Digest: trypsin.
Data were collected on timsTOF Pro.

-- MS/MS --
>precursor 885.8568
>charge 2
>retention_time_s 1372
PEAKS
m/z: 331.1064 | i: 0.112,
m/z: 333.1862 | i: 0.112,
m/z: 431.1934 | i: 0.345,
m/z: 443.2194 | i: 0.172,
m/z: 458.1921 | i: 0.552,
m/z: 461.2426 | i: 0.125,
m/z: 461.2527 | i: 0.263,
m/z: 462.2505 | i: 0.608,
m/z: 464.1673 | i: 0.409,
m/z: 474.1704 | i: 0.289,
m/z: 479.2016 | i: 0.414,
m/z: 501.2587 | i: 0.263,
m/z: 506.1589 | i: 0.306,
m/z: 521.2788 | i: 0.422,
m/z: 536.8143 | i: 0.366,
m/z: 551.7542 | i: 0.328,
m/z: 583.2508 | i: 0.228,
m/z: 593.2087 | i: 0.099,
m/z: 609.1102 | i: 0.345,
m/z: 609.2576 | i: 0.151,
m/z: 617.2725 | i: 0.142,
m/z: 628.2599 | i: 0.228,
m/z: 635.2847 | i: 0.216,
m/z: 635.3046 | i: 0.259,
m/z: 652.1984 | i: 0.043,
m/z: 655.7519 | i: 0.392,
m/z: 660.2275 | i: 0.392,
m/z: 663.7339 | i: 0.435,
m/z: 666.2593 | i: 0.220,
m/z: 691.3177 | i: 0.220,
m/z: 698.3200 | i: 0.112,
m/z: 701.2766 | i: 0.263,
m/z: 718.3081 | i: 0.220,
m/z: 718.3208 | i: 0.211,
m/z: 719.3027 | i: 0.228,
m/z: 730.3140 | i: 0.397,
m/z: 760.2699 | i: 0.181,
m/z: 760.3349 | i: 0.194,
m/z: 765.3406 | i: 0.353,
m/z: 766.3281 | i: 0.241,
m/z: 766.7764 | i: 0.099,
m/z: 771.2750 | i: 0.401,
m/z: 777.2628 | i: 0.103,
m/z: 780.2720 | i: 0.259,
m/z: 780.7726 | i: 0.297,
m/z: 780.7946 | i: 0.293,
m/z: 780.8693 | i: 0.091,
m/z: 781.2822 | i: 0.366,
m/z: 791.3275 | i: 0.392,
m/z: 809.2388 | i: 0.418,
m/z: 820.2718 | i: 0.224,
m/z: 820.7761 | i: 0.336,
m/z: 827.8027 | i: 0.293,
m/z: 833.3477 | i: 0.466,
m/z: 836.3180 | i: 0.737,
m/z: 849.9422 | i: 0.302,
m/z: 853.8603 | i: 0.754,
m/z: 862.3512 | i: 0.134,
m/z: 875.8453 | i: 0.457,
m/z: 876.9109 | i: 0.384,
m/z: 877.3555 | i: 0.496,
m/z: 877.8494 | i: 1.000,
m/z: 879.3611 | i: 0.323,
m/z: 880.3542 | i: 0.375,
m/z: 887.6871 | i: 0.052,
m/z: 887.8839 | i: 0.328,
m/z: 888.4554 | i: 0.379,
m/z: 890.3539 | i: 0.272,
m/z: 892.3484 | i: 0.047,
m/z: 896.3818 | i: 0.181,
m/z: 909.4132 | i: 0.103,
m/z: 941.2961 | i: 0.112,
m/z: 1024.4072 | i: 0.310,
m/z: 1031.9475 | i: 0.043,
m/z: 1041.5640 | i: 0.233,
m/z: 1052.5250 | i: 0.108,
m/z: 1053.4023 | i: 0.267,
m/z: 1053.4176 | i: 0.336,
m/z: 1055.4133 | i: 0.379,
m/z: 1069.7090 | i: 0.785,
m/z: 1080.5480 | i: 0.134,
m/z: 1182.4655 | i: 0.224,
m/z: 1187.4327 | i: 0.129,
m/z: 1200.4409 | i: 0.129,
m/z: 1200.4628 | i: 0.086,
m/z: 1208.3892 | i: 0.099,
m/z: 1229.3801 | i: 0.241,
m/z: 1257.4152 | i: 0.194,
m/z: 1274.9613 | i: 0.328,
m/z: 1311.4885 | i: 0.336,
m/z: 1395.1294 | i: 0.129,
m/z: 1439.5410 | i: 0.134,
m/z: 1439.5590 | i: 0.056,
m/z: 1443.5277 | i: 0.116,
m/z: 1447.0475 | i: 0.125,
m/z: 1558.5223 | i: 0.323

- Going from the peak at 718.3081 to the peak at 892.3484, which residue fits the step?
  Difference 174.0403, in line with cysteine (C) with propionamide (residue mass 174.0463).

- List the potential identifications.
  VLDDQM[+15.9949]C[+71.0371]DEC[+71.0371]QGTR (prob. 99%)

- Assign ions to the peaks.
  877.8494 p-NH3++ isotope
853.8603 p-CH4SO++
836.3180 y13++
877.3555 p-NH3++
771.2750 y12-NH3++
655.7519 y10-H2O++
1311.4885 y10-NH3
879.3611 y7
1558.5223 y12
827.8027 y13-NH3++
1053.4023 y8
701.2766 b6-NH3
718.3081 b6
635.2847 y5
443.2194 b4
617.2725 y5-H2O
1200.4409 y9
461.2426 y4
1443.5277 y11
333.1862 y3
892.3484 b7

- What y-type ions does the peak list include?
  y3, y4, y5, y7, y8, y9, y11, y12 and y13.

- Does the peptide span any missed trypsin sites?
  No site was missed.

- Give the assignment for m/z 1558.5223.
  m/z 1558.5223 is due to y12, that is, the last 12 residues (DDQMCDECQGTR), charge 1+.